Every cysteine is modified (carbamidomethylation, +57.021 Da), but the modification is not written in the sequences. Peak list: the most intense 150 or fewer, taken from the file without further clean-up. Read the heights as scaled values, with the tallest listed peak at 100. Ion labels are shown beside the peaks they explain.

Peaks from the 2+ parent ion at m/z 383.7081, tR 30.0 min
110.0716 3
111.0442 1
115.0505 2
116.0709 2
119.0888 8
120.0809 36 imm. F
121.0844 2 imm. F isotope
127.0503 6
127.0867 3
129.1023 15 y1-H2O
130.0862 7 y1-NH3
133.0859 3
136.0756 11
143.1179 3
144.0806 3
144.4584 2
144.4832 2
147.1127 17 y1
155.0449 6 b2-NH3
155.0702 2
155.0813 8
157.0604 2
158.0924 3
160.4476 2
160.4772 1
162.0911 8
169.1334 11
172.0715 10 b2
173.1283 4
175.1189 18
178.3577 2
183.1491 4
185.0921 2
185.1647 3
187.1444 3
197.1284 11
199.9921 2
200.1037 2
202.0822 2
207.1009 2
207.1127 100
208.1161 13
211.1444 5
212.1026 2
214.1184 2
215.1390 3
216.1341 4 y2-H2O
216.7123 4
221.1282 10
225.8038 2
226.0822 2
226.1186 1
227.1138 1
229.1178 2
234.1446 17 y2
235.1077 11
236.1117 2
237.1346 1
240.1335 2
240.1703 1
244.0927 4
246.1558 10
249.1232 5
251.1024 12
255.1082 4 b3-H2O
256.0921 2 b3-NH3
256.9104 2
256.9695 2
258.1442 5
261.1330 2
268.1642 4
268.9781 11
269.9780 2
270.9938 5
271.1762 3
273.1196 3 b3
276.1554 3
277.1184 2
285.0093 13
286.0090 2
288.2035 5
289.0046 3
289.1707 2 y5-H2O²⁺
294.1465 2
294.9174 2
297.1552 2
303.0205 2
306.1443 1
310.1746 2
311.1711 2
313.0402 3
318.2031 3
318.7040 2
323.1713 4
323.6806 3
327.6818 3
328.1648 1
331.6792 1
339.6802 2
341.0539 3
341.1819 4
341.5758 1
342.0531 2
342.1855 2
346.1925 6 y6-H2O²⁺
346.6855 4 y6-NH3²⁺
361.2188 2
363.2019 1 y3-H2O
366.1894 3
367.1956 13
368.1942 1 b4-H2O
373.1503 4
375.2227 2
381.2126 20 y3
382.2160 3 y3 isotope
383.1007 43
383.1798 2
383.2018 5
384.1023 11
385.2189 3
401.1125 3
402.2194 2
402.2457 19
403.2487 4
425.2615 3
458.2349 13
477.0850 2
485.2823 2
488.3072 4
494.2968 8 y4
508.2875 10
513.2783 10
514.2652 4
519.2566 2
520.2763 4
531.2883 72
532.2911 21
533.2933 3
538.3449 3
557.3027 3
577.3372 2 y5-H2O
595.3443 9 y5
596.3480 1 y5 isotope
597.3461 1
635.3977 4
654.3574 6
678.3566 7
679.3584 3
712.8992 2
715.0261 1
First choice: GNTLFSK (0.99)
Molecular formula: C34H55N9O11
Bond coverage: 5 of 6

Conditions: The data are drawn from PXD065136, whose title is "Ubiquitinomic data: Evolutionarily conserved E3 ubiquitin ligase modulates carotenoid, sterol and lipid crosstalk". Sample source (organism): Phaffia rhodozyma. Recorded for this sample: strain: CBS 6938; material: cells; time: 12 h culture; extract: K-ε-GG ubiquitin remnant peptide enrichment. Digestion enzyme: trypsin. Instrument: Q Exactive HF-X, HCD.